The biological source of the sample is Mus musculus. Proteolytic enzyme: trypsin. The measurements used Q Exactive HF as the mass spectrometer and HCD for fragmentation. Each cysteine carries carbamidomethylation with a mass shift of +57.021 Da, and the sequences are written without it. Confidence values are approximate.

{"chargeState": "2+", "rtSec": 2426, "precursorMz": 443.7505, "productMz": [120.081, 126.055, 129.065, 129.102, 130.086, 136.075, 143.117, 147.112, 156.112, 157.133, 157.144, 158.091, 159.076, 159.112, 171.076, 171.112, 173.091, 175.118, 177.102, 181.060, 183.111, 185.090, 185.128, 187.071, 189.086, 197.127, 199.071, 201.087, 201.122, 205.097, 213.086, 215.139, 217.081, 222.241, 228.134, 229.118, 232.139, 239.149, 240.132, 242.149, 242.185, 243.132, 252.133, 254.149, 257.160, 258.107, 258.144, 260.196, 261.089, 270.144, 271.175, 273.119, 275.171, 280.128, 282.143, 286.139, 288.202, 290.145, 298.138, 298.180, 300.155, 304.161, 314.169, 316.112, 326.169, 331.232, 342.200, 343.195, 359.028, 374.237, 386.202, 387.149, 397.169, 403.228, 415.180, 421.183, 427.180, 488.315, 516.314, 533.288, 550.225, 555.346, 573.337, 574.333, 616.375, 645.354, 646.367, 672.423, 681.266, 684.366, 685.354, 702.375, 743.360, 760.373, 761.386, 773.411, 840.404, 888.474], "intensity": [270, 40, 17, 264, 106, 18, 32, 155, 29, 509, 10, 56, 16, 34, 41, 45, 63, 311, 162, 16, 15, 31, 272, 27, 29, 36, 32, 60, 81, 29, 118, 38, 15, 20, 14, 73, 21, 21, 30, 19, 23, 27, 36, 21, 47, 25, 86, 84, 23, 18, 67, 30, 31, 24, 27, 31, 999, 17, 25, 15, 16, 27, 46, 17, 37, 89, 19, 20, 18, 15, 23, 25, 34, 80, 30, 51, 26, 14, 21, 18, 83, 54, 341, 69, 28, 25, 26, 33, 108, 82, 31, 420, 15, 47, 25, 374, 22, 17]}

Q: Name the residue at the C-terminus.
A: R, that is, arginine.

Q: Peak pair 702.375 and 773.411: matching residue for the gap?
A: Subtraction gives 71.036, which matches the residue mass of alanine (A) (71.037).

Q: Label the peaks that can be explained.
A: y1 175.118, y2 288.202, y3 403.228, y4 516.314, y5 573.337, y6 702.375, y7 773.411, b2 185.128, b3 314.169, y1-NH3 158.091, y2-NH3 271.175, y3-NH3 386.202, y6-H2O 684.366, y6-NH3 685.354, a2 157.133, internal GL-CO 143.117, internal EG-CO 159.076, internal GL 171.112, internal AE-CO 173.091, internal EG 187.071, internal AE 201.087, internal LD-CO 201.122, internal LD 229.118, internal AEG 258.107, internal EGL-H2O 282.143, internal GLD 286.139, internal EGL 300.155, internal LDI 342.200, internal EGLD 415.180

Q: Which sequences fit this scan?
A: LAEGLDIR
Estimated confidence: firm, 99%
Not ruled out: n/a
Probably mixed in: LPDLKDAEAVQK (3+, m/z 442.91): y1 147.112, y2 275.171, b3 326.169, y3 374.237, y6 645.354, y8 888.474